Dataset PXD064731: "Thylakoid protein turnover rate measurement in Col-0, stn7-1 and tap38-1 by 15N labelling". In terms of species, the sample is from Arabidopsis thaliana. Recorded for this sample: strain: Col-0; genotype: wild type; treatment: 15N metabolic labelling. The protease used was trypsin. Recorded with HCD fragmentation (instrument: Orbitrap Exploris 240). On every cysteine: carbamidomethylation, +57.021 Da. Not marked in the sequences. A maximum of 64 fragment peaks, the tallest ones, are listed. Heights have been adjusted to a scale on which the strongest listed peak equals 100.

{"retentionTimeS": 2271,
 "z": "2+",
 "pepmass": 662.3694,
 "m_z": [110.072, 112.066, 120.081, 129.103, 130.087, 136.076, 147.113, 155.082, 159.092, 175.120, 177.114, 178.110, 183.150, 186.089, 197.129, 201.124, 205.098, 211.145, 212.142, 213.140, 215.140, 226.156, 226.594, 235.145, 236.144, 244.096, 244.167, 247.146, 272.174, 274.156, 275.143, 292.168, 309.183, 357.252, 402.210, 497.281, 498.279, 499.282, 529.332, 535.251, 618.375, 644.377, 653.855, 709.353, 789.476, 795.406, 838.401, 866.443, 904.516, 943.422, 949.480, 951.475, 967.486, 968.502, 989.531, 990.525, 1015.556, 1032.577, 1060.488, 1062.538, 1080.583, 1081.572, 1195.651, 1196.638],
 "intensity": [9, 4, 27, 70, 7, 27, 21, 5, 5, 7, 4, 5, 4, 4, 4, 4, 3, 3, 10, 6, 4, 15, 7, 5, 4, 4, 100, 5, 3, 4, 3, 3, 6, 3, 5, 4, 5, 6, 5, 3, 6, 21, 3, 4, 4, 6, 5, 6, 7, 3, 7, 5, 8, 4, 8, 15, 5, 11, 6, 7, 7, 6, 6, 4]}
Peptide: KYQDFIATLPK (0.99)
Formula: C63H98N14O17
Backbone bonds with an ion: 9 of 10
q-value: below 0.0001
Precursor neutral mass: 1322.724 Da
Interpreted peaks:
147.11: y1
244.17: y2
357.25: y3
529.33: y5
789.48: y7
904.52: y8
1032.58: y9
1195.65: y10
292.17: b2
535.25: b4
795.41: b6
866.44: b7
967.49: b8
1080.58: b9
129.10: y1-H2O
130.09: y1-NH3
226.16: y2-H2O
1015.56: y9-NH3
274.16: b2-H2O
275.14: b2-NH3
402.21: b3-H2O
949.48: b8-H2O
653.86: parent-NH3^2
183.15: internal LP-CO
197.13: internal TL-H2O
211.15: internal LP
215.14: internal TL
244.10: internal QD
120.08: Imm-F
136.08: Imm-Y